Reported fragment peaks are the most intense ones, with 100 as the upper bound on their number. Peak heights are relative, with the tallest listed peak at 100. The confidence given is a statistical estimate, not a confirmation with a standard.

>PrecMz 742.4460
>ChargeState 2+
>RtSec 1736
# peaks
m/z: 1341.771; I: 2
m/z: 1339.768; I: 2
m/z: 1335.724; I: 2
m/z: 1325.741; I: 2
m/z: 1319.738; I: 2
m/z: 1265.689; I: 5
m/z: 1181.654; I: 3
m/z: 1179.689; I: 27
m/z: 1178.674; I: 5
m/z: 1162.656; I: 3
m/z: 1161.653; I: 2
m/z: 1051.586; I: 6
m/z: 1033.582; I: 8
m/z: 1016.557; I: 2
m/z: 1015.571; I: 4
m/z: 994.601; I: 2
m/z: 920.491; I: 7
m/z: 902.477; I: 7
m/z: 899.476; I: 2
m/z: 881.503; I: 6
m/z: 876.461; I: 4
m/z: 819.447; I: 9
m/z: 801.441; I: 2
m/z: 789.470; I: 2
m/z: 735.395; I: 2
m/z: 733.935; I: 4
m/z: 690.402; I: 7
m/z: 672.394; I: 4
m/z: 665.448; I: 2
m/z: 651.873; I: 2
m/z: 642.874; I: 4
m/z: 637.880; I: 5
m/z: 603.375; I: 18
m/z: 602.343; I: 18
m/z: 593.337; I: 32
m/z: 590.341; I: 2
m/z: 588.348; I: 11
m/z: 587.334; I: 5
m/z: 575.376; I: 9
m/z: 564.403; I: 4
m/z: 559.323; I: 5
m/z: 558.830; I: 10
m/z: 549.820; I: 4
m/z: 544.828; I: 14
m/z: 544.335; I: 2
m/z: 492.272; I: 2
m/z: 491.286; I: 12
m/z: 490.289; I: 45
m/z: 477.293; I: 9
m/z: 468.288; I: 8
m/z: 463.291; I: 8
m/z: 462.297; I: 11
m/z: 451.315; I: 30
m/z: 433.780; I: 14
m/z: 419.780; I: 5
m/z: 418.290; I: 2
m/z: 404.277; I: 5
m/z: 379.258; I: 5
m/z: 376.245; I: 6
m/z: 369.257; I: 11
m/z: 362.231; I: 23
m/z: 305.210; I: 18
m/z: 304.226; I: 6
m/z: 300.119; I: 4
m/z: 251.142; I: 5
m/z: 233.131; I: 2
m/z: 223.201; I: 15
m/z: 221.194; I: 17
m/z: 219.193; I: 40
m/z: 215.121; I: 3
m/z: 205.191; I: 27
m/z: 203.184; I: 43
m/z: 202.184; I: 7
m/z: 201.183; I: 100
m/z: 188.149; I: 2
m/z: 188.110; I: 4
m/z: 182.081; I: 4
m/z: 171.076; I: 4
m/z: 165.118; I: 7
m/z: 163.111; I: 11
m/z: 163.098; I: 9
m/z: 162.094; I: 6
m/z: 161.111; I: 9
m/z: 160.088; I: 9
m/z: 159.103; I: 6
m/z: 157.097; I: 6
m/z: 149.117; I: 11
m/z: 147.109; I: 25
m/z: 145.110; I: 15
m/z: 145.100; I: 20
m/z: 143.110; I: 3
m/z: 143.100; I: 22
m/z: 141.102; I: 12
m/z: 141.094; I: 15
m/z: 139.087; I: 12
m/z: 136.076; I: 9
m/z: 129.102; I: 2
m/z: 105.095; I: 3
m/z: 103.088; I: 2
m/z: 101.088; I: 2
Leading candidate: [+304.2054]-GQISETLK[+304.2054]
Reliability: firm
Other contenders: none
PTMs: an iTRAQ 8-plex tag on the N-terminus and an iTRAQ 8-plex tag on K8; Calculated mass: 1482.8867 Da; Bond coverage: 7 of 7; Protein: Hexokinase-1 (HK1, P19367); Location: 770-777
Fragment assignments:
451.315	y1 +K[+304.2054]
564.403	y2 +L
665.448	y3 +T
994.601	y6 +ISE
362.231	b1 +[+304.2054]-G
490.289	b2 +Q
603.375	b3 +I
690.402	b4 +S
819.447	b5 +E
920.491	b6 +T
1033.582	b7 +L
672.394	b4-18
801.441	b5-18
902.477	b6-18
1015.571	b7-18
1016.557	b7-17
462.297	a2
575.376	a3
733.935	prec-17^2
305.210	cleaved tag

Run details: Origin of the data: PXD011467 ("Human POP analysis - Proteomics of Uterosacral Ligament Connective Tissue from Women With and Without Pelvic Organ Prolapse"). The specimen is from Homo sapiens. Conditions of this sample: material: uterosacral ligament connective tissue. Digestion protease: trypsin. The measurements were made on Q Exactive.